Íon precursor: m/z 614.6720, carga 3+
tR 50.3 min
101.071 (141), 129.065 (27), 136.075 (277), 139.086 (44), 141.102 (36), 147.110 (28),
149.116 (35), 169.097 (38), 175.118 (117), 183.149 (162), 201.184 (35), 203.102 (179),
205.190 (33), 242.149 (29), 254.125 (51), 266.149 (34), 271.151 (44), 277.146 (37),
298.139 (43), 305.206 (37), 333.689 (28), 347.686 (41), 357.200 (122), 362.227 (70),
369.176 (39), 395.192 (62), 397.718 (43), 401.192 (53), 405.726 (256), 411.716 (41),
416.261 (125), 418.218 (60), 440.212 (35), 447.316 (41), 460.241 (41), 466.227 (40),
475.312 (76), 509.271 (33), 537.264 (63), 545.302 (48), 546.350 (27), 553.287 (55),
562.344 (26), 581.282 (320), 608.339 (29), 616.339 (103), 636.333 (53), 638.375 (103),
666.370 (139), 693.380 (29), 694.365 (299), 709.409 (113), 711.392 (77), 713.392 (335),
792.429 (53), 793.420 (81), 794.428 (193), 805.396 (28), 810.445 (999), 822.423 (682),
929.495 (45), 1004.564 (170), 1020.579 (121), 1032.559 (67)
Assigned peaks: {"175.118": "y1 +R", "416.261": "y4 +AAV", "545.302": "y5 +E", "616.339": "y6 +A", "713.392": "y7 +P", "357.200": "y7++", "810.445": "y8 +P", "405.726": "y8++", "1020.579": "y10 +PL", "271.151": "b2 +NR", "418.218": "b3 +F", "581.282": "b4 +Y", "694.365": "b5 +L", "347.686": "b5++", "822.423": "b6 +Q", "411.716": "b6++", "460.241": "b7++ +P", "1032.559": "b8 +L", "792.429": "y8-H2O", "793.420": "y8-NH3", "254.125": "b2-NH3", "401.192": "b3-NH3", "805.396": "b6-NH3", "553.287": "a4", "666.370": "a5", "794.428": "a6", "1004.564": "a8", "141.102": "internal PA-CO", "169.097": "internal PA", "242.149": "internal LQ", "266.149": "internal PPA", "298.139": "internal PAE", "369.176": "internal PAEA", "395.192": "internal PPAE", "440.212": "internal PAEAA", "466.227": "internal PPAEA", "537.264": "internal PPAEAA", "101.071": "imm Q", "136.075": "imm Y"}
Call: NRFYLQPLPPAEAAVR
P(correct): 99%
Modified residues: none; Elemental formula: C85H132N24O22; Monoisotopic mass: 1840.9948 Da; Cleavages seen: 12 of 15; Order taken from the database: N1-R2, A13-V15

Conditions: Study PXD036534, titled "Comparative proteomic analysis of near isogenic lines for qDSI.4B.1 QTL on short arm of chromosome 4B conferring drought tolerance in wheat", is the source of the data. This one is from Triticum aestivum. Conditions of this sample: strain: near-isogenic line pair qDSI.4B.1-8; material: flag leaf; time: 7 days after anthesis; fraction: 8. Proteins were proteolysed with trypsin. Source instrument: Q Exactive HF.